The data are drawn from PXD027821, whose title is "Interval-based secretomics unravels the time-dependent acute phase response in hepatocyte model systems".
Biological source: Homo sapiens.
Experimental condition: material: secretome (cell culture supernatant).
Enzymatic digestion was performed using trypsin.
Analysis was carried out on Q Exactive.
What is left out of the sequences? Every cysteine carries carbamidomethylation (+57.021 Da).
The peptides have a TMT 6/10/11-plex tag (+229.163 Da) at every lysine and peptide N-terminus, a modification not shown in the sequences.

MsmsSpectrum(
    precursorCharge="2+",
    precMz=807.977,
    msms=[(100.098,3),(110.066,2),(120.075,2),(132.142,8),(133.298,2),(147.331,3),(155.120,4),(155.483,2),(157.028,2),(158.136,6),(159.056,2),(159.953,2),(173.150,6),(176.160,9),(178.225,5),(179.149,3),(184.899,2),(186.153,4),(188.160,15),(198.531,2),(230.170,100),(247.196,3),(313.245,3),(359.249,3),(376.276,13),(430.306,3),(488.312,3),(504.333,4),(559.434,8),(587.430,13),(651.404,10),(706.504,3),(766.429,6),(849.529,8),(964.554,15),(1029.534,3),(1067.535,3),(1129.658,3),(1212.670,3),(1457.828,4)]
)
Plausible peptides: {"KFDDFQK": 0.99}
Modified residues: only the fixed ones
Monoisotopic mass: 1613.9386 Da
Matched intensity: 62%
Cleavages seen: 5 of 6
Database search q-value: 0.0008
Protein: Spectrin alpha chain, non-erythrocytic 1 (SPTAN1, Q13813)
Location: 1132-1138
What each peak is: 230.17 whole tag, 359.25 y(1)-NH3, 376.28 y(1), 504.33 y(2), 559.43 a(1), 587.43 b(1), 651.40 y(3), 706.50 a(2), 766.43 y(4), 849.53 b(3), 964.55 b(4)